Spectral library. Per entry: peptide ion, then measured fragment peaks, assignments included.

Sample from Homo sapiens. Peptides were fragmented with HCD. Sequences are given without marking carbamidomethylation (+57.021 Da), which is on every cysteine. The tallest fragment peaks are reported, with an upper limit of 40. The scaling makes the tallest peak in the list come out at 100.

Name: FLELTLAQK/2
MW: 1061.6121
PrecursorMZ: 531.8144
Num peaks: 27
120.081 26 Imm-F
129.102 1 y1-H2O
147.113 3 y1
173.129 1
215.138 1 internal LT
233.165 67 a2
239.095 3
243.134 3 internal LE
261.160 38 b2
275.172 3 y2
346.209 6 y3
390.203 12 b3
439.257 2
458.278 3 y8++
459.294 7 y4
460.952 51
478.963 44
503.287 2 b4
522.811 3 prec-H2O++
560.342 18 y5
673.426 30 y6
699.413 1 b6-H2O
784.457 7 y7-H2O
802.468 100 y7
862.483 2
915.549 11 y8
917.552 2
Probability correct: 99%